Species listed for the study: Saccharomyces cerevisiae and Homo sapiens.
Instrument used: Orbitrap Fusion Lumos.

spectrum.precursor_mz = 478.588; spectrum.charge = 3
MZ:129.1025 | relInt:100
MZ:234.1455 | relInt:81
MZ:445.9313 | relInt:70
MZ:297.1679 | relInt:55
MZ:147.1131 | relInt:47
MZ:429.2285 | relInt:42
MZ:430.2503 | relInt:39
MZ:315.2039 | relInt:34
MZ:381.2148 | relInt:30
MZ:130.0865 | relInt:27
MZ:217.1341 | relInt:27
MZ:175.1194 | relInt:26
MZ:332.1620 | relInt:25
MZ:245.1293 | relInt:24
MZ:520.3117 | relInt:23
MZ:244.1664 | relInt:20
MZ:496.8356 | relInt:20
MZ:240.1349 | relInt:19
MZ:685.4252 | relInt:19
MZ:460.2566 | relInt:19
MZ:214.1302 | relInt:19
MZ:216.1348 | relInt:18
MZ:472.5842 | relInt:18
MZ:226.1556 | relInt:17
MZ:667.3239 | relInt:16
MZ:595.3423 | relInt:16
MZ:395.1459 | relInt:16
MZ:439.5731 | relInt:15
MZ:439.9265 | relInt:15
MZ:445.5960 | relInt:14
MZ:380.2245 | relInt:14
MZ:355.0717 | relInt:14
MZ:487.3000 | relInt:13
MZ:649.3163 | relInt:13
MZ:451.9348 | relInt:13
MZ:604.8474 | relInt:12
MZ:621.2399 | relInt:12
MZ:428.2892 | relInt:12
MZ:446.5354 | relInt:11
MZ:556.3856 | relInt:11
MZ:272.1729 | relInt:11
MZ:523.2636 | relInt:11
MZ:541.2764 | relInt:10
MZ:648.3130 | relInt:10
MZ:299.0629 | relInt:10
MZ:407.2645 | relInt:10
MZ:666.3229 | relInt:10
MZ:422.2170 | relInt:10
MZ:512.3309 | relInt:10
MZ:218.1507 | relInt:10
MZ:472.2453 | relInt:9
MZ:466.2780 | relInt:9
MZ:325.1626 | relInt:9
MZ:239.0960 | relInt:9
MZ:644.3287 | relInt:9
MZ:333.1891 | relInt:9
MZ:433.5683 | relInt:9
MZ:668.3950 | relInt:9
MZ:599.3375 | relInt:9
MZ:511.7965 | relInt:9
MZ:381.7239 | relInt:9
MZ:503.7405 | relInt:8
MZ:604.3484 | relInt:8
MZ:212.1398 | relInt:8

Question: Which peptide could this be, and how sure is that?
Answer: RGT(+79.97)PEKEKLPAK
Posterior probability: 0.99

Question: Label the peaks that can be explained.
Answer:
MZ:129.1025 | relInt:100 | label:y1-H2O
MZ:234.1455 | relInt:81 | label:none
MZ:445.9313 | relInt:70 | label:prec-H3PO4^3
MZ:297.1679 | relInt:55 | label:b3-H3PO4
MZ:147.1131 | relInt:47 | label:y1
MZ:429.2285 | relInt:42 | label:none
MZ:430.2503 | relInt:39 | label:none
MZ:315.2039 | relInt:34 | label:y3
MZ:381.2148 | relInt:30 | label:none
MZ:130.0865 | relInt:27 | label:y1-NH3
MZ:217.1341 | relInt:27 | label:none
MZ:175.1194 | relInt:26 | label:none
MZ:332.1620 | relInt:25 | label:none
MZ:245.1293 | relInt:24 | label:none
MZ:520.3117 | relInt:23 | label:y9^2
MZ:244.1664 | relInt:20 | label:none
MZ:496.8356 | relInt:20 | label:none
MZ:240.1349 | relInt:19 | label:none
MZ:685.4252 | relInt:19 | label:y6
MZ:460.2566 | relInt:19 | label:none
MZ:214.1302 | relInt:19 | label:b2
MZ:216.1348 | relInt:18 | label:none
MZ:472.5842 | relInt:18 | label:prec-H2O^3
MZ:226.1556 | relInt:17 | label:none
MZ:667.3239 | relInt:16 | label:none
MZ:595.3423 | relInt:16 | label:b11-H3PO4^2
MZ:395.1459 | relInt:16 | label:b3
MZ:439.5731 | relInt:15 | label:none
MZ:439.9265 | relInt:15 | label:none
MZ:445.5960 | relInt:14 | label:none
MZ:380.2245 | relInt:14 | label:none
MZ:355.0717 | relInt:14 | label:none
MZ:487.3000 | relInt:13 | label:none
MZ:649.3163 | relInt:13 | label:none
MZ:451.9348 | relInt:13 | label:none
MZ:604.8474 | relInt:12 | label:none
MZ:621.2399 | relInt:12 | label:b5
MZ:428.2892 | relInt:12 | label:y4
MZ:446.5354 | relInt:11 | label:none
MZ:556.3856 | relInt:11 | label:y5
MZ:272.1729 | relInt:11 | label:none
MZ:523.2636 | relInt:11 | label:b5-H3PO4
MZ:541.2764 | relInt:10 | label:none
MZ:648.3130 | relInt:10 | label:none
MZ:299.0629 | relInt:10 | label:none
MZ:407.2645 | relInt:10 | label:y7^2
MZ:666.3229 | relInt:10 | label:none
MZ:422.2170 | relInt:10 | label:none
MZ:512.3309 | relInt:10 | label:none
MZ:218.1507 | relInt:10 | label:y2
MZ:472.2453 | relInt:9 | label:none
MZ:466.2780 | relInt:9 | label:none
MZ:325.1626 | relInt:9 | label:none
MZ:239.0960 | relInt:9 | label:none
MZ:644.3287 | relInt:9 | label:b11^2
MZ:333.1891 | relInt:9 | label:none
MZ:433.5683 | relInt:9 | label:none
MZ:668.3950 | relInt:9 | label:y6-NH3
MZ:599.3375 | relInt:9 | label:none
MZ:511.7965 | relInt:9 | label:y9-NH3^2
MZ:381.7239 | relInt:9 | label:none
MZ:503.7405 | relInt:8 | label:b8^2
MZ:604.3484 | relInt:8 | label:none
MZ:212.1398 | relInt:8 | label:none

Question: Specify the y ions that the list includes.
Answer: y1, y2, y3, y4, y5, y6, y7 and y9.

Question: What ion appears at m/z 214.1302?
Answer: m/z 214.1302 corresponds to b2, i.e. the first 2 residues (RG), charge 1+.

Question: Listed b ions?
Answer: b2, b3, b5, b8 and b11.